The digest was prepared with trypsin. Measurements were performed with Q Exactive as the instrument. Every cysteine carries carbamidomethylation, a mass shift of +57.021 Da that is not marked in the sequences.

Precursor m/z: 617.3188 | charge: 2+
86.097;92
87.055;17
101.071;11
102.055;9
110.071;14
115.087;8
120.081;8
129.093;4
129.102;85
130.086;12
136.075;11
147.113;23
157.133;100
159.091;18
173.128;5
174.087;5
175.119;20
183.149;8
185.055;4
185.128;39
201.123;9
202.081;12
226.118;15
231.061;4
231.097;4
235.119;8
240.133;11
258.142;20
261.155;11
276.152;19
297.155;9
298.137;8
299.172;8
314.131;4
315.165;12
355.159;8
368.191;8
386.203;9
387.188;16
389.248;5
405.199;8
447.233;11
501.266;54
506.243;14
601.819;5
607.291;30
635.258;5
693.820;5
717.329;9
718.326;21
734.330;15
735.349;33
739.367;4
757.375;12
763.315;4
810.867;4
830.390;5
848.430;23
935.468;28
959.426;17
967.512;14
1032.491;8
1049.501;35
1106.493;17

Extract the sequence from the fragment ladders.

The precursor's neutral mass is 1232.623 Da, given m/z 617.3188 and charge 2+.

y ladder as read from the C-terminus, with water plus a proton (19.018) as the base:
y1 147.113: +128.095 = K
y2 276.152: +129.039 = E
y3 405.199: +129.047 = E
y4 506.243: +101.044 = T
y5 607.291: +101.048 = T
y6 735.349: +128.058 = Q
y7 848.430: +113.081 = L/I
y8 935.468: +87.038 = S
y9 1049.501: +114.033 = N
From the final y ion to the whole peptide (MH+): 184.13 = possibly A + L/I (order not shown)

b ladder, starting at 1.007 for a proton, read from the N-terminus:
b2 185.128: +184.121 = possibly A + L/I (order not shown)
b3 299.172: +114.044 = N
b4 386.203: +87.031 = S

The steps fix <gap 184.121>NSLQTTEEK, where a mass stands for residues that they leave open. Mass does not tell L from I, so L stands for either.

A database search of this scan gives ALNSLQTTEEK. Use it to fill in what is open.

AL weighs 184.121, for the gap of 184.121.
Calculated mass 1232.625 Da; observed 1232.623 Da.

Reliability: 0.99
Labelled peaks:
y1 147.113
y2 276.152
y3 405.199
y4 506.243
y5 607.291
y6 735.349
y7 848.430
y8 935.468
y9 1049.501
b2 185.128
b3 299.172
b4 386.203
y1-H2O 129.102
y1-NH3 130.086
y2-H2O 258.142
y3-H2O 387.188
y6-H2O 717.329
y6-NH3 718.326
y9-NH3 1032.491
b4-H2O 368.191
a2 157.133
int SL-CO 173.128
int NS-CO 174.087
int SL 201.123
int NS 202.081
int TE 231.097
int LNS-H2O 297.155
int LNS 315.165
L/I immonium 86.097
N immonium 87.055
Q immonium 101.071
E immonium 102.055
Probable second peptide in the scan: KFEVDDPQEK (2+), giving y4 501.266, b6 734.330, y7 830.390, y8 959.426, y9 1106.493